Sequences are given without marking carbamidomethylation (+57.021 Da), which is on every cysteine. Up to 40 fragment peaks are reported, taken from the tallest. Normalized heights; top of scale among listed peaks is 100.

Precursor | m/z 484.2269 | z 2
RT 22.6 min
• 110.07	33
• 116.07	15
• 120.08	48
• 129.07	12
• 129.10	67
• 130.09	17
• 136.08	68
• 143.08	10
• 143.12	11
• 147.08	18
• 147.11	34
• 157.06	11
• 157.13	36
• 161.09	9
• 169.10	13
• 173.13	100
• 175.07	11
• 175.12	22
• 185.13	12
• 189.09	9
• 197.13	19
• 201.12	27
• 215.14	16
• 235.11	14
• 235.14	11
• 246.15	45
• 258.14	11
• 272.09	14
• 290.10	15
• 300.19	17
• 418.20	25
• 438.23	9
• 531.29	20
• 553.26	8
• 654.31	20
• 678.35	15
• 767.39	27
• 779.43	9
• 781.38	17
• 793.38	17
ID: SSDFLGDAR
Certainty: near certain, 99%
Competing matches: none
Modifications: none; Formula: C40H62N12O16; Peptide ends: one end was not made by the enzyme; Stretches of unproven order: G6-D7
Peak identities: imm F = 120.08; y2 = 246.15; y4 = 418.20; y1 = 175.12; y5 = 531.29; a2 = 147.08; y7 = 793.38; y6 = 678.35; b3 = 290.10; b3-H2O = 272.09; b2 = 175.07; b2-H2O = 157.06

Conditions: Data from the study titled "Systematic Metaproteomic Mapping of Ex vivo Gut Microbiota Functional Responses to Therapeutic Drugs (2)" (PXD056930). Sample details: organism: human gut metagenome; material: feces (ex vivo cultured gut microbiota). Protease: trypsin. The peptide ions were fragmented by HCD; the mass spectrometer was Orbitrap Exploris 480.